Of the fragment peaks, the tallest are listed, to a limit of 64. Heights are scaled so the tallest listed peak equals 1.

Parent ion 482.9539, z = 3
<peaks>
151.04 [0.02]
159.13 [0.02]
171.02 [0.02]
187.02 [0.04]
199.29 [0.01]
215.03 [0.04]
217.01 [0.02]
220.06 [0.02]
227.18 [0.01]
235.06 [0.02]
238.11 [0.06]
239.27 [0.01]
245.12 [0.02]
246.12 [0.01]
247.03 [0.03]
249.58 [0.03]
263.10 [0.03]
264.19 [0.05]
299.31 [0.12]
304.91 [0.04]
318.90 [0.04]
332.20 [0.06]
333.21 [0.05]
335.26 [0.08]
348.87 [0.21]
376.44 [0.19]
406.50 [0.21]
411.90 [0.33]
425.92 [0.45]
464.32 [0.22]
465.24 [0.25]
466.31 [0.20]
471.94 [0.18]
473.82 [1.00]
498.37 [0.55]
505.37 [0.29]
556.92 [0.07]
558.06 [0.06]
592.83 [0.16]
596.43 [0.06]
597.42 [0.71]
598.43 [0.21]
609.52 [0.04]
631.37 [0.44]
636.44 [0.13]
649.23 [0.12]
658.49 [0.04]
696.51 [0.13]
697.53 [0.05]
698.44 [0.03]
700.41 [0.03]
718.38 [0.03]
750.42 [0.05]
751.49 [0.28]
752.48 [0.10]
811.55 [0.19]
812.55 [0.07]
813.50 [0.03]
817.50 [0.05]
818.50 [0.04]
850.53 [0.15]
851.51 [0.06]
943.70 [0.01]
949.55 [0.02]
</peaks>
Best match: K[+4.0251]TVTAMDVVYALK[+4.0251] [99%]
Formula: C65H103[2H]8N15O19S
Calculated monoisotopic mass: 1445.8404 Da
Mass error: -0.3 ppm
Protein: Histone H4 (H4C1, P62805)
Residues: 80-92
Observed mass: 1445.840 Da
Residues whose order the peaks leave open: K1-A5, L12-K13
Fragment assignments:
264.19  y2
299.31  y5²⁺
318.90  b6²⁺
335.26  y3
348.87  y6²⁺
376.44  b7²⁺
406.50  y7²⁺
425.92  b8²⁺
471.94  y8²⁺
498.37  y4
505.37  b5
556.92  b10²⁺
597.42  y5
598.43  y5 M+1
636.44  b6
649.23  b12²⁺ or y12-H2O²⁺
696.51  y6
697.53  y6 M+1
751.49  b7
752.48  b7 M+1
811.55  y7
812.55  y7 M+1
850.53  b8
851.51  b8 M+1
949.55  b9

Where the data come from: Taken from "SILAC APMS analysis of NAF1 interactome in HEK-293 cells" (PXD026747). Sample species: Homo sapiens. The sample: strain: Flp-In T-REx 293; material: cells; time: 3 h induction. The peptides result from digestion with trypsin. Acquisition was done on LTQ Orbitrap Elite. Low-resolution MS/MS; allow 0.5 m/z on fragment masses.